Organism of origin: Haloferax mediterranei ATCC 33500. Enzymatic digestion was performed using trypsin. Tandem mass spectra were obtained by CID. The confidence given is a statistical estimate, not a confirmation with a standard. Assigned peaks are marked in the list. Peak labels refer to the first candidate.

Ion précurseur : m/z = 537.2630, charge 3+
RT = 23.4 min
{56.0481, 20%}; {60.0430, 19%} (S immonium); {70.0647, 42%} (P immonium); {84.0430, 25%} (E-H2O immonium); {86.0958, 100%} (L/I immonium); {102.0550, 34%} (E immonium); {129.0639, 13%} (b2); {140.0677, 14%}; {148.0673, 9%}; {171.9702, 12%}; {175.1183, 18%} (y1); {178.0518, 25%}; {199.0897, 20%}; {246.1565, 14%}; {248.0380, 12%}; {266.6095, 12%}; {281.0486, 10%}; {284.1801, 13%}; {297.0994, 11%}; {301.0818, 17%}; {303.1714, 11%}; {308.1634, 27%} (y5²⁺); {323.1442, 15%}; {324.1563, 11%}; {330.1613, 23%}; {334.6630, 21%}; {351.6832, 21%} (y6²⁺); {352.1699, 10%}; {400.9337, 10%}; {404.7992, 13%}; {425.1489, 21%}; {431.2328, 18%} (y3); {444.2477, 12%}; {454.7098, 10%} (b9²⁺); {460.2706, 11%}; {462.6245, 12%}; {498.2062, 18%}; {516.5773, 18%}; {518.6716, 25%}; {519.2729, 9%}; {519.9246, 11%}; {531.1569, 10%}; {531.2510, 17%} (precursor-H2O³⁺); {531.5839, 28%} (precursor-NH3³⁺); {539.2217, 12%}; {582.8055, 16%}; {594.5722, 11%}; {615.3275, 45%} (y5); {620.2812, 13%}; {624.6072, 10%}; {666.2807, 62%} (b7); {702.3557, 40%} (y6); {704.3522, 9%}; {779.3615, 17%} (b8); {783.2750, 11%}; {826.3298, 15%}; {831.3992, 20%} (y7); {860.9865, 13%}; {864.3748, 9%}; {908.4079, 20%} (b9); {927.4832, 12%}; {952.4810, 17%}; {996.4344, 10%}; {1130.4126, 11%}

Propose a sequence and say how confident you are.
- AGHDDAVIESPSQQR: good

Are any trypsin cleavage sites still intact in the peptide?
The peptide contains none.

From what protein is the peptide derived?
Universal stress protein (BM92_10365, M0IVW9), residues 158 to 172; it is shared, with other genes numbering 1.

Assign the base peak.
mz=86.0958; ion=L/I immonium; description=the immonium ion of leucine or isoleucine